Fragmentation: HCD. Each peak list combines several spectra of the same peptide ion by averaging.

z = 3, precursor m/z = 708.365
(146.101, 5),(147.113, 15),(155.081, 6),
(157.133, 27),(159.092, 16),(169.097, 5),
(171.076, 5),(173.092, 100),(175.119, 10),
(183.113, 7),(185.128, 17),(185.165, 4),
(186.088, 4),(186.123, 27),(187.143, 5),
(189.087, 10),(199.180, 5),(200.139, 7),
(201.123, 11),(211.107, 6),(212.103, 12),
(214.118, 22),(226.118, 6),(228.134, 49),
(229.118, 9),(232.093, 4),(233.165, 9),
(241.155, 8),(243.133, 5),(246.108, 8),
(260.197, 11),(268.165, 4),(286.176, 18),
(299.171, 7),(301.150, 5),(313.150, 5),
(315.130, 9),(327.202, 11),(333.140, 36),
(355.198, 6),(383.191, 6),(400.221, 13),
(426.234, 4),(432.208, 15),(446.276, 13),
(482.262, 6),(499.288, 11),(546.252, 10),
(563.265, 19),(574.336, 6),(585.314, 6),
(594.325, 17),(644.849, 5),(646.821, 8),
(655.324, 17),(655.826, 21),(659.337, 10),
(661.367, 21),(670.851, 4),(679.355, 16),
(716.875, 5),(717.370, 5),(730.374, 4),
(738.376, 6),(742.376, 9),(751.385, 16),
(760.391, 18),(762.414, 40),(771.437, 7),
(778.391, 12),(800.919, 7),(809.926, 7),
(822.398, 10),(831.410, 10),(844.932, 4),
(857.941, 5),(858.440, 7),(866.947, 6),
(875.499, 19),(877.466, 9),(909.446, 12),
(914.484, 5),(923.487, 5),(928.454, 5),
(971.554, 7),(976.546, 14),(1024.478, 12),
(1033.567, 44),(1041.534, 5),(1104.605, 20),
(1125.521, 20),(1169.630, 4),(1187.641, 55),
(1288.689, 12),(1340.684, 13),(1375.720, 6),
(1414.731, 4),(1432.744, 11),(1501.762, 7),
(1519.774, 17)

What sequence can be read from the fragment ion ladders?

The precursor m/z of 708.365 at charge 3+ translates to a neutral mass of 2122.073 Da.

y fragments, read from the C-terminus, starting with one water and one proton (19.018):
y1 147.113: +128.095 = K
y2 260.197: +113.084 = L/I
y3 446.276: +186.079 = W
y4 574.336: +128.060 = Q
y5 661.367: +87.031 = S
y6 762.414: +101.047 = T
y7 875.499: +113.085 = L/I
y8 976.546: +101.047 = T
y9 1033.567: +57.021 = G
y10 1104.605: +71.038 = A
Last y ion to MH+: 1018.48 = an unresolved gap

The b series is read from the N-terminus and starts from a proton (1.007):
b2 173.092: +172.085 = tentatively A + T, order unknown
b3 286.176: +113.084 = L/I
b4 400.221: +114.045 = N
b5 499.288: +99.067 = V
b? 730.374: +231.086 = tentatively C + K, or C + Q, order unknown

Between the cleavages of b 730.374 and y 1104.605, by the precursor mass: 289.11 = an unresolved gap

From these steps alone: <gap 172.085>LNV<gap 231.086><gap 289.11>AGTLTSQWLK. Leu and Ile weigh the same, so both are written L.

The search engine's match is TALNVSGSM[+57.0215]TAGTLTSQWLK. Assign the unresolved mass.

Gap 172.085 -> TA (172.085)
Gap 231.086 -> SGS (231.086)
Gap 289.11 -> M[+57.0215]T (289.110)
Its calculated mass is 2122.073 Da, and the precursor gives 2122.073.

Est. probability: 99%
Peak assignments: {"147.113": "y1", "155.081": "b2-18", "157.133": "internal AL-28", "159.092": "W immonium", "171.076": "internal TS-18", "173.092": "b2", "185.128": "internal AL", "186.123": "internal NV-28", "189.087": "internal TS", "200.139": "internal LN-28", "214.118": "internal NV", "228.134": "internal LN", "232.093": "internal SGS", "260.197": "y2", "268.165": "b3-18", "286.176": "b3", "299.171": "internal ALN", "301.150": "internal NVS", "327.202": "internal LNV", "383.191": "b4-17", "400.221": "b4", "446.276": "y3", "482.262": "b5-17", "499.288": "b5", "574.336": "y4", "594.325": "y11-18^2", "661.367": "y5", "730.374": "b8", "762.414": "y6", "875.499": "y7", "976.546": "y8", "1033.567": "y9", "1104.605": "y10", "1187.641": "y11-18"}